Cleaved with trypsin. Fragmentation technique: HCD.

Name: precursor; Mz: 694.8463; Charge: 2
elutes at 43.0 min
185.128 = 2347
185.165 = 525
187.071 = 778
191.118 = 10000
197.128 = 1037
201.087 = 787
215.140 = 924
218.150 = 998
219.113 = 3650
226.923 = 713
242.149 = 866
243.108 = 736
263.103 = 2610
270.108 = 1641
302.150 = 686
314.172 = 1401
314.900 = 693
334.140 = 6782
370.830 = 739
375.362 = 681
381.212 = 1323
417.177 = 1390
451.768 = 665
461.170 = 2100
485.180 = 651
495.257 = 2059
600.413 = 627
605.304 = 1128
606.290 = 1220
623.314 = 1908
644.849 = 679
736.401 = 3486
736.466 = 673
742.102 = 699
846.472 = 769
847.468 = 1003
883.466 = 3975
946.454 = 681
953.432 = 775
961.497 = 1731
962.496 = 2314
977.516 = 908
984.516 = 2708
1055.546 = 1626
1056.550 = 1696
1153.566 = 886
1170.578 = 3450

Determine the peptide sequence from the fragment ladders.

The precursor appears at m/z 694.8463 with charge 2+; its neutral mass is 1387.678 Da.

Stepping through the y ions from the C-terminus, beginning from water plus a proton (19.018):
y2 218.150: +199.132 = perhaps A + K (order unknown)
y3 381.212: +163.062 = Y
y4 495.257: +114.045 = N
y5 623.314: +128.057 = Q
y6 736.401: +113.087 = L/I
y7 883.466: +147.065 = F
y8 984.516: +101.050 = T
y9 1055.546: +71.030 = A
y10 1170.578: +115.032 = D
What remains between the final y ion and the whole peptide (MH+)? 218.11 = perhaps A + F (order unknown)

b ions, from the N-terminus, starting at a proton (1.007):
b2 219.113: +218.106 = perhaps A + F (order unknown)
b3 334.140: +115.027 = D

These steps get as far as [218.106 Da]DATFLQNY[199.132 Da], leaving the gaps open. Any L could be I.

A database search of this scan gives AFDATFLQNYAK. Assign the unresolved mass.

AF weighs 218.106, for the gap of 218.106.
AK weighs 199.132, for the gap of 199.132.
The peptide's calculated mass is 1387.677 Da.

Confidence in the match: 0.99
Identified fragments: [(187.071, "internal DA"), (191.118, "a2"), (218.150, "y2"), (219.113, "b2"), (242.149, "internal LQ"), (243.108, "internal QN"), (263.103, "internal FD"), (334.140, "b3"), (381.212, "y3"), (495.257, "y4"), (606.290, "y5-17"), (623.314, "y5"), (736.401, "y6"), (883.466, "y7"), (984.516, "y8"), (1055.546, "y9"), (1056.550, "y9+i"), (1170.578, "y10")]